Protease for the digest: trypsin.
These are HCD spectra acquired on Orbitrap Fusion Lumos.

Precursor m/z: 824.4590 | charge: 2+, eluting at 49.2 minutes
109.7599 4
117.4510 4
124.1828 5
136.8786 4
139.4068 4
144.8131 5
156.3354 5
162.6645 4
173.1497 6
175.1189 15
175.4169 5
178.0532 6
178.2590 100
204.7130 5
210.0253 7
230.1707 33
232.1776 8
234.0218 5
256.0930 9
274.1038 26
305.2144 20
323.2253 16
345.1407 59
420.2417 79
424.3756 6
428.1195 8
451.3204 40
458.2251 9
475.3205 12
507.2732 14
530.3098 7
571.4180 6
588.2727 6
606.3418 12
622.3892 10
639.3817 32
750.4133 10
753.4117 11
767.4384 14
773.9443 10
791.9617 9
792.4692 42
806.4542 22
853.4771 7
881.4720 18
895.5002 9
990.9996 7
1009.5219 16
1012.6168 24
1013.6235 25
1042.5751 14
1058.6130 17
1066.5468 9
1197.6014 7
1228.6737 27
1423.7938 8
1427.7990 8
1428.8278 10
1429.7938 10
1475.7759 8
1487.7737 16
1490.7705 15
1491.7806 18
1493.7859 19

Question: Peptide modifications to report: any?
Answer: Yes, as follows: a TMTpro tag on the N-terminus, deamidation on N1 and a TMTpro tag on K9.

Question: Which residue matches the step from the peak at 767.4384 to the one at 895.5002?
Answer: Observed 128.0618, residue mass 128.0586, matched to glutamine (Q).

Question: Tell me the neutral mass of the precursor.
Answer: 1646.903 Da, from (m/z − 1.00728) × 2.

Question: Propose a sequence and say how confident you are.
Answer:
1. (tmtpro)-N(deam)SVFQQGMK(tmtpro) 0.99

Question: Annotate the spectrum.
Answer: [(420.24, "b(1)"), (451.32, "y(1)"), (639.38, "y(3)"), (1228.67, "y(8)"), (305.21, "tag ion"), (881.47, "b(5)"), (1009.52, "b(6)"), (1042.58, "y(6)"), (507.27, "b(2)"), (767.44, "y(4)"), (606.34, "b(3)"), (753.41, "b(4)"), (750.41, "y(4)-NH3"), (895.50, "y(5)"), (1066.55, "b(7)"), (1197.60, "b(8)"), (853.48, "a(5)")]